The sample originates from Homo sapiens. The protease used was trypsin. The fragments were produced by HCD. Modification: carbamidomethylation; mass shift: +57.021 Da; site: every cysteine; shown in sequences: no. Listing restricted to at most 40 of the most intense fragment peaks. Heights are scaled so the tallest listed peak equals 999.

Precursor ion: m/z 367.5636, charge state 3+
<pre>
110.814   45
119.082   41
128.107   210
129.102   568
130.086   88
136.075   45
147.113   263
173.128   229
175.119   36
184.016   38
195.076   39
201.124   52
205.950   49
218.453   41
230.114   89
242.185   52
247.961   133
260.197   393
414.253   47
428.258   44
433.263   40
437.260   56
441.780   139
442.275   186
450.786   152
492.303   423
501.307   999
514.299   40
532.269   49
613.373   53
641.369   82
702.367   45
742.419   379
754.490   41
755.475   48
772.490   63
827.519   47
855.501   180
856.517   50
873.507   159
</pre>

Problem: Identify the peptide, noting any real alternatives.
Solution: {"VTQVRKELK": 0.99}

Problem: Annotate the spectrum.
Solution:
  501.307 y(8)^2
  129.102 y(1)-H2O
  492.303 y(8)-H2O^2
  260.197 y(2)
  147.113 y(1)
  173.128 a(2)
  442.275 y(7)-NH3^2
  450.786 y(7)^2
  441.780 y(7)-H2O^2
  230.114 int. TQ
  130.086 y(1)-NH3
  242.185 y(2)-H2O
  201.124 b(2)
  755.475 y(6)-NH3
  428.258 b(4)
  754.490 y(6)-H2O